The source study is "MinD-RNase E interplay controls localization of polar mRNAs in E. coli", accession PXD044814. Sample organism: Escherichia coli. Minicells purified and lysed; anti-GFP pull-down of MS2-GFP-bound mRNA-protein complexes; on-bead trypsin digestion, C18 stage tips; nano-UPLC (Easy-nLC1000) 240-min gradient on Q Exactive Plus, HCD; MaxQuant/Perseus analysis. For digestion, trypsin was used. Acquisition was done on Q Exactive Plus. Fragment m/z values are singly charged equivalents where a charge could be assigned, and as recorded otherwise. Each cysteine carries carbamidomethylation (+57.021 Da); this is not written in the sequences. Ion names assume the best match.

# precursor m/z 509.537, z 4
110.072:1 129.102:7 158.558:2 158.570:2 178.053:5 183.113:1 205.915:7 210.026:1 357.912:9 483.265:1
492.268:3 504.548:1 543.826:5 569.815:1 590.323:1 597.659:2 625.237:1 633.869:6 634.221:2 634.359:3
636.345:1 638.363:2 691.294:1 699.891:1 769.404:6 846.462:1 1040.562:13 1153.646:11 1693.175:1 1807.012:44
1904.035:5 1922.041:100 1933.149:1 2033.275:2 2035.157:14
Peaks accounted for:
ion	m/z
y17	1922.041
y16	1807.012
y9	1040.562
y10	1153.646
y1-H2O	129.102
y11 2+	633.869
b7	769.404
y17-H2O	1904.035
y8 2+	492.268
b6	638.363
Imm-H	110.072
y8-H2O 2+	483.265
y5	590.323
Putative peptide: LDGRPVMIIGHQKGRETK (0.90)
Modified residues: none
Molecular formula: C87H151N29O25S
Calculated mass: 2034.1157 Da
Matched intensity: 75%
Bond coverage: 8 of 17
Protein match: Acetyl-coenzyme A carboxylase carboxyl transferase subunit alpha (accA, P0ABD6)
Protein positions: 108-125
Taxon: Escherichia coli
Neutral mass: 2034.119 Da
Order not fixed by the main ion series: G3-V6, H11-K13, G14-K18